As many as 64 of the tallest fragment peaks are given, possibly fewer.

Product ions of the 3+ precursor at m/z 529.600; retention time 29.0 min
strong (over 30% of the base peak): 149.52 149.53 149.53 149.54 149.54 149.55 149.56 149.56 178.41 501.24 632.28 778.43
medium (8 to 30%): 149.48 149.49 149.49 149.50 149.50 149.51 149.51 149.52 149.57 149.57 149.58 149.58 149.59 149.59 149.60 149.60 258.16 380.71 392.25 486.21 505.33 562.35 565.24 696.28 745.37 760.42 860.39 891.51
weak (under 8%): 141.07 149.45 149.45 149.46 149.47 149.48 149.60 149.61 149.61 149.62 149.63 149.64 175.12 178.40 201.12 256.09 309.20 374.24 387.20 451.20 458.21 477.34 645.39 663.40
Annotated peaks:
| m/z | ion |
|---|---|
| 778.43 | b5 |
| 501.24 | y4-CH4SO |
| 632.28 | y5-CH4SO |
| 392.25 | b1 |
| 565.24 | y4 |
| 562.35 | b3 |
| 696.28 | y5 |
| 505.33 | b2 |
| 258.16 | y2-CH4SO |
| 891.51 | b6 |
| 745.37 | y6-CH4SO |
| 760.42 | b5-H2O |
| 860.39 | y7-CH4SO |
| 175.12 | y1 |
| 645.39 | b4-H2O |
| 451.20 | y3 |
| 663.40 | b4 |
| 477.34 | a2 |
| 387.20 | y3-CH4SO |
Peptide: [TMTpro]-SLGTDLMNEM[Oxidation]R (confidence 99%)
Calculated monoisotopic mass: 1585.7765 Da; Intensity explained: 31%; Bonds covered: 9 of 10; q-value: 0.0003; Order not shown by the fragments: E9-M10

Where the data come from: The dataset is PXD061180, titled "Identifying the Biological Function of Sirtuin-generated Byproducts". Organism(s): Homo sapiens. Conditions of this sample: strain: HCT116; material: cell lysate; extract: soluble fraction after 48-58 °C heat gradient; multiplexed treatments: water control, O-acetyl-ADP-ribose, ADP-ribose, nicotinamide, NAD, AMP (1 mM each). enzyme=trypsin. Setup: Orbitrap Fusion Lumos, HCD.